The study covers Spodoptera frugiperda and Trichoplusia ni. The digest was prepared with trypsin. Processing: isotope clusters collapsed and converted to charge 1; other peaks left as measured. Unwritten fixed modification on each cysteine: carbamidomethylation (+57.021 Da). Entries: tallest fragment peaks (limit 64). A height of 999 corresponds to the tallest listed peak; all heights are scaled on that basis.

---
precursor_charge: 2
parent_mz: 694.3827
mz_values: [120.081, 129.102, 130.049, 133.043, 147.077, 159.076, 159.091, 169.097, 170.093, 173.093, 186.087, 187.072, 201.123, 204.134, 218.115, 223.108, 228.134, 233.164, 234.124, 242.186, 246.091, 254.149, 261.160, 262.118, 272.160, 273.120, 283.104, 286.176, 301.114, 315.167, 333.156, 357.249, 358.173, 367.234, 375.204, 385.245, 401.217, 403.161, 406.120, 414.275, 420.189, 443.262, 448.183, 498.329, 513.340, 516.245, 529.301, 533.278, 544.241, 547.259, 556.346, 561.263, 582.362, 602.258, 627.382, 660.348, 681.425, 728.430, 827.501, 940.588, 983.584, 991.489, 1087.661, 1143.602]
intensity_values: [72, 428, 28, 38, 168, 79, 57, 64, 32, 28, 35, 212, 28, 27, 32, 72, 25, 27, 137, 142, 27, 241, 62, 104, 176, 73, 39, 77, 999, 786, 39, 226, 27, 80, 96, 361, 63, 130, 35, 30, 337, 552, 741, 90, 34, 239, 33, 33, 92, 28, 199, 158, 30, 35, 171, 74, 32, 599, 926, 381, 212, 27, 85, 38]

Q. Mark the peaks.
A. 120.081 (F immonium) | 130.049 (y1-NH3) | 147.077 (y1) | 159.076 (a2) | 169.097 (PA internal) | 173.093 (TA internal) | 186.087 (AN internal) | 187.072 (b2) | 201.123 (VT internal) | 218.115 (y2) | 233.164 (FI-CO internal) | 234.124 (NF-CO internal) | 242.186 (IK internal) | 254.149 (VTA-H2O internal) | 261.160 (FI internal) | 262.118 (NF internal) | 272.160 (VTA internal) | 273.120 (a3) | 283.104 (b3-H2O) | 286.176 (TAI internal) | 301.114 (b3) | 315.167 (y3) | 333.156 (ANF internal) | 375.204 (NFI internal) | 385.245 (IVTA internal) | 414.275 (TAIK internal) | 420.189 (a4) | 443.262 (y4) | 448.183 (b4) | 544.241 (b5-NH3) | 556.346 (y5) | 561.263 (b5) | 627.382 (y6) | 728.430 (y7) | 827.501 (y8) | 940.588 (y9) | 1087.661 (y10)

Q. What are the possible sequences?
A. DANFIVTAIKPAQ (confident)

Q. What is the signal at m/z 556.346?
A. m/z 556.346 is labelled y5, which refers to the last 5 residues (IKPAQ), charge 1+.